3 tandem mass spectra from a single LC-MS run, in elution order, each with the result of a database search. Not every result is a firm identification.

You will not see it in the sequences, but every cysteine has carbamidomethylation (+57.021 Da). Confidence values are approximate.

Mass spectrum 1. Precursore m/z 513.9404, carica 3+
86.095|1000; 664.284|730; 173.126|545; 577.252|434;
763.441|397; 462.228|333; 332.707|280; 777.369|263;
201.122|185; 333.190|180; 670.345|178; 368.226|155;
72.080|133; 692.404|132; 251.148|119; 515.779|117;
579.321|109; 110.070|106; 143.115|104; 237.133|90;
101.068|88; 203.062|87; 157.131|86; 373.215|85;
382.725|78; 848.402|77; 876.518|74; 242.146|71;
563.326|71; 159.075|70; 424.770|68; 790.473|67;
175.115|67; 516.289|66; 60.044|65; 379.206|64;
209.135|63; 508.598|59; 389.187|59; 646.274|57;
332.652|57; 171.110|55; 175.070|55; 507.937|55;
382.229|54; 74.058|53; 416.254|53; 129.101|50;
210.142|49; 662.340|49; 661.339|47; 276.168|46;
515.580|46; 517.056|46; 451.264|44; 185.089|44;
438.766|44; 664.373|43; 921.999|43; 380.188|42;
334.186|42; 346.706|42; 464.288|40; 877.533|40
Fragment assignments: y1 +R 175.115, y3 +SA 333.190, y4 +E 462.228, y5 +D 577.252, y6 +S 664.284, y6(2+) 332.652, y7 +L 777.369, y7(2+) 389.187, y8 +A 848.402, y12(2+) 670.345, b2 +TV 201.122, b4 +LH 451.264, b5 +Q 579.321, b6 +I 692.404, b6(2+) 346.706, b7 +A 763.441, b7(2+) 382.229, b8 +L 876.518, b8(2+) 438.766, y6-H2O 646.274, y7-H2O(2+) 380.188, y12-H2O(2+) 661.339, b7-H2O(2+) 373.215, a2 173.126, precursor-H2O(3+) 507.937, int SA 159.075, int QI 242.146, int LH 251.148, int LHQ 379.206, imm. S 60.044, imm. V 72.080, imm. L/I 86.095, imm. H 110.070
Peptide: TVLHQIALSDESAR (high)
Error: -3.8 ppm

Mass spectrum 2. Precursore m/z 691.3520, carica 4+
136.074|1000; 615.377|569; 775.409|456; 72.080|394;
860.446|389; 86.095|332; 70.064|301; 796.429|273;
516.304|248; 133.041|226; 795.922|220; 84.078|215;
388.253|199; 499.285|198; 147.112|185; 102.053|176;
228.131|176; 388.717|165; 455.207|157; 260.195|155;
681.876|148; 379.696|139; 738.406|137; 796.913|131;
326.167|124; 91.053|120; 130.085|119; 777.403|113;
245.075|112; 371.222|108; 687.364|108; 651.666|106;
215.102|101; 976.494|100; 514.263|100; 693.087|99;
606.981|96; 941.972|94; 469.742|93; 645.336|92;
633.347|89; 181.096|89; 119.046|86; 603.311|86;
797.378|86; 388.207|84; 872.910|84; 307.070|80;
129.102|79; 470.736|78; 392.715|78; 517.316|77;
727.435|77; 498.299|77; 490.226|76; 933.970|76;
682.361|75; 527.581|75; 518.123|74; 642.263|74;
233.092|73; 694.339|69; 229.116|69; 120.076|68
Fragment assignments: no assignments
Peptide: not identified

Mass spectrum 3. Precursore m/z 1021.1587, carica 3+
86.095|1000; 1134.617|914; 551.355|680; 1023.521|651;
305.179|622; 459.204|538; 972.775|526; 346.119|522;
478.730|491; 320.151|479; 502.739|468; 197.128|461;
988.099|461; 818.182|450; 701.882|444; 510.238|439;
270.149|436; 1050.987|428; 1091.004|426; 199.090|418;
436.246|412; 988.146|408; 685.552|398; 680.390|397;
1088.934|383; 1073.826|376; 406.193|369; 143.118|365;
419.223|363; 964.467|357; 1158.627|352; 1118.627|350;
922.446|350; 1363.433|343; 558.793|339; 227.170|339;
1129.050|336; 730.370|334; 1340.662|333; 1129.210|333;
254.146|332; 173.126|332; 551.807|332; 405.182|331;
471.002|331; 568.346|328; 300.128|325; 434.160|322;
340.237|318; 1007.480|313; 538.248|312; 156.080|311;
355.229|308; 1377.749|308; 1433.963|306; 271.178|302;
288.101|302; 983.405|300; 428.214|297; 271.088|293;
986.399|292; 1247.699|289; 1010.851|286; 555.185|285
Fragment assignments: y3 +GTK 305.179, y4 +N 419.223, y8 922.446, y10 +IV 1134.617, y11 +L 1247.699, b3 +GPV 254.146, b6 +IAL 551.355, b7 +E 680.390, b14 1340.662, y10-H2O(2+) 558.793, y19-H2O(2+) 1023.521, int QLI 355.229, int FNGD 434.160, imm. L/I 86.095
Peptide: GPVIALEFNGDGAVEGCQLIVNEIFNGTK (fairly high)
Error: -22.3 ppm

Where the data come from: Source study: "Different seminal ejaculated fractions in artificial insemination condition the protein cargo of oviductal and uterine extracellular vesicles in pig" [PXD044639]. Taxonomy: Sus scrofa domesticus. Oviductal flushing EVs isolated by serial ultracentrifugation; in-solution trypsin digestion with ProteaseMax, DTT/IAA; AdvanceBio Peptide Mapping C18 column, 0–40% acetonitrile gradient; Agilent 6550 Q-TOF, positive ESI, auto MS/MS. Recorded for this sample: strain: Large White x Landrace crossbred sows; time: day 6 after onset of estrus or insemination; method: Agilent 6550 Q-TOF, reversed-phase C18, positive ESI, auto MS/MS. The proteins had been digested by trypsin. These are CID spectra.